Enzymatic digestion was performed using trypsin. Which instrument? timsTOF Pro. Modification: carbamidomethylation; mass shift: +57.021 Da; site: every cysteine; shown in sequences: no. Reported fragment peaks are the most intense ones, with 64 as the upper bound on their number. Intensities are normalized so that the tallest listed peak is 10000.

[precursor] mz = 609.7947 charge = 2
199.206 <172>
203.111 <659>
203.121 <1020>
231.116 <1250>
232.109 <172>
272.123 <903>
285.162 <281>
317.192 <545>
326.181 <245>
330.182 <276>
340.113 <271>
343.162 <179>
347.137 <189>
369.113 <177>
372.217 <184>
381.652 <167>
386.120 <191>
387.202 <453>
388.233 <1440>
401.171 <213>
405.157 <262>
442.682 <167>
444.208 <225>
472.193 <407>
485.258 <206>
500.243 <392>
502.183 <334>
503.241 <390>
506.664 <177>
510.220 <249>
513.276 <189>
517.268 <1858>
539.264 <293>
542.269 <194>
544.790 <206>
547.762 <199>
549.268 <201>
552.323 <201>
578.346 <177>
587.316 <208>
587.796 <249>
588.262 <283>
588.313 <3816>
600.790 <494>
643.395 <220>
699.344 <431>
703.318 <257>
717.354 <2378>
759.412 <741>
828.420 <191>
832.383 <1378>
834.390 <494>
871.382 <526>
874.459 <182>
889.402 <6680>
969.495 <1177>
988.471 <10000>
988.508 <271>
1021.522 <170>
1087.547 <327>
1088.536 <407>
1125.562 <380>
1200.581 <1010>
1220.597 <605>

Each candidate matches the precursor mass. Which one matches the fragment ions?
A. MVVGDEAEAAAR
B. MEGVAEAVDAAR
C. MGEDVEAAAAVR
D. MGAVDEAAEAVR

The answer is A, MVVGDEAEAAAR. b and y ions matched: 12 for A, 2 for B, 1 for C and 1 for D.

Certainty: 0.99
Peak annotations: y10 = 988.471 | y9 = 889.402 | y6 = 588.313 | y7 = 717.354 | y5 = 517.268 | y4 = 388.233 | y8 = 832.383 | b2 = 231.116 | a2 = 203.121 | internal VGD = 272.123 | y3 = 317.192 | y9-18 = 871.382 | precursor-18^2 = 600.790 | b4 = 387.202 | y7-18 = 699.344 | y5-17 = 500.243 | y11 = 1087.547 | b3 = 330.182 | internal VGDE = 401.171 | internal AEAA = 343.162